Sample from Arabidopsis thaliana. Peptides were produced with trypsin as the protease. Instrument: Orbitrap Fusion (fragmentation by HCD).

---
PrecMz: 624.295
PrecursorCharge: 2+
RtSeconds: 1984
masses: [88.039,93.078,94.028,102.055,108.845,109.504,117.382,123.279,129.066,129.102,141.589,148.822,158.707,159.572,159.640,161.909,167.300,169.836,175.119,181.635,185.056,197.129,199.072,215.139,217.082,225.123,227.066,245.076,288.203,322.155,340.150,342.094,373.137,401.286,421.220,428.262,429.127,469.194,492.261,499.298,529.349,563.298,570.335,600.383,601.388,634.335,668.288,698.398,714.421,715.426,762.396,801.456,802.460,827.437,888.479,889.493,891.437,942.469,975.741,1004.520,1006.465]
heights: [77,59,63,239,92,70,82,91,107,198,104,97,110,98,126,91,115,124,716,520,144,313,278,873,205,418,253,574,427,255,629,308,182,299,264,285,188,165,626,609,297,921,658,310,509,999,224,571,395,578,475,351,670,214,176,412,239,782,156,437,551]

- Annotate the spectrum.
  y1 175.12, y2 288.20, y3 401.29, y4 529.35, y5 600.38, y6 714.42, y7 801.46, y8 888.48, b2 245.08, b2-H2O 227.07, b3-H2O 342.09, b4-H2O 429.13, a1 102.06, a2 217.08, immonium D 88.04

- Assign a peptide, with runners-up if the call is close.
  EDDSSNAQLLR - 0.99
Further peaks fit a co-eluting peptide: ELDEQAAAVM(ox)R (2+, m/z 624.80): y2 322.16, y3 421.22, y4 492.26, y5 563.30, y6 634.34, y7 762.40, y8 891.44, y9 1006.47